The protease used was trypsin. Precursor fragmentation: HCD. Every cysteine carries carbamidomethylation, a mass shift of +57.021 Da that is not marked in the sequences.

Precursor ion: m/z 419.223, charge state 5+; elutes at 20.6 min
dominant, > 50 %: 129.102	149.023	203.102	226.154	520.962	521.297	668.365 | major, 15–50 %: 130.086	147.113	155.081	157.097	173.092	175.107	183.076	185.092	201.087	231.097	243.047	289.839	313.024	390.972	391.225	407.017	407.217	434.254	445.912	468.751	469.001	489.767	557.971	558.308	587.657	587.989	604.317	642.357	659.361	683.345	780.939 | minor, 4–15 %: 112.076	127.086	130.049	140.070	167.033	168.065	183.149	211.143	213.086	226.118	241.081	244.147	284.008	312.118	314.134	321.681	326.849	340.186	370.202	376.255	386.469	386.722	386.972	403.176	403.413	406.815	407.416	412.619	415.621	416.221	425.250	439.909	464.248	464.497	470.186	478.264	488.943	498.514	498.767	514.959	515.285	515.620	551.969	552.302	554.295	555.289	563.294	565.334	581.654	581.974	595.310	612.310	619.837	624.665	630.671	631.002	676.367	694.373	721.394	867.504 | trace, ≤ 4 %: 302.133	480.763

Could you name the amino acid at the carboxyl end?
K, lysine.

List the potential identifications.
TTEAEPKPLEEPKHETKK 99%

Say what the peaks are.
129.102 → y(1)-18
130.086 → y(1)-17
147.113 → y(1)
175.107 → a(2)
185.092 → b(2)-18
203.102 → b(2)
244.147 → y(4)-18^2
289.839 → y(7)^3
302.133 → internal-TEA
314.134 → b(3)-18
321.681 → y(5)^2
340.186 → internal-PLE
376.255 → y(3)
415.621 → precursor-18^5
425.250 → y(7)-18^2
434.254 → y(7)^2
445.912 → y(11)^3
489.767 → y(8)-18^2
520.962 → y(13)^3
521.297 → y(13)^3 M+1
554.295 → y(9)-18^2
563.294 → y(9)^2
565.334 → internal-PKPLE
587.657 → y(15)^3
587.989 → y(15)^3 M+1
619.837 → y(10)^2
630.671 → y(16)^3
631.002 → y(16)^3 M+1
642.357 → y(5)
659.361 → y(11)-18^2
668.365 → y(11)^2
694.373 → internal-PKPLEE
721.394 → internal-PKHETK
780.939 → y(13)^2
867.504 → y(7)

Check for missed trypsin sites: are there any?
The number of missed sites is 2: after K13 and K17.

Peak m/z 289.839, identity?
The m/z 289.839 peak is y(7)^3, meaning the last 7 residues (PKHETKK), charge 3+.

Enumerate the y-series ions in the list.
y1, y3, y5, y7, y9, y10, y11, y13, y15 and y16.

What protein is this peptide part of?
Putative RNA-binding protein 15B (RBM15B, Q8NDT2), residues 690 to 707.